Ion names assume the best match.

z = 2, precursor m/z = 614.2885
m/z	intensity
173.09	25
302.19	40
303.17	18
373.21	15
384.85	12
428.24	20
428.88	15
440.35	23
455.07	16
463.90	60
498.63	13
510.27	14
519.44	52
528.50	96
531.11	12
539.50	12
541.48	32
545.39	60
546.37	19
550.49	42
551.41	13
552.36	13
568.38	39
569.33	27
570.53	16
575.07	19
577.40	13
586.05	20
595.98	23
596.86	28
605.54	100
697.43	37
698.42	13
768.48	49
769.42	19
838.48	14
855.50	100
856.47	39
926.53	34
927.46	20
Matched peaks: 440.35 -> y3; 568.38 -> y4; 697.43 -> y5; 768.48 -> y6; 384.85 -> y6 2+; 855.50 -> y7; 428.24 -> y7 2+; 926.53 -> y8; 463.90 -> y8 2+; 528.50 -> y9 2+; 586.05 -> y10 2+; 173.09 -> b2; 302.19 -> b3; 373.21 -> b4; 541.48 -> b10 2+; 838.48 -> y7-NH3; 605.54 -> precursor-H2O 2+; 698.42 -> y5 M+1; 769.42 -> y6 M+1; 856.47 -> y7 M+1; 927.46 -> y8 M+1
Peptide call: GDEASAEQHRK [99%]
Mods: none
Error: -1.2 ppm
Bonds covered: 9 of 10
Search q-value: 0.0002
Measured neutral mass: 1226.562 Da
Order not fixed by the main ion series: H9-R10

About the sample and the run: Sample conditions: organism: enrichment culture (Acetobacterium wieringae and Comamonas sp.); material: cells; medium: H2/bicarbonate minimal medium; treatment: no isoprene; time: 10 days. The protease used was trypsin. The instrument in this experiment was Orbitrap Fusion Lumos; ions were fragmented by HCD. Expect fragment mass errors of up to 0.5 m/z.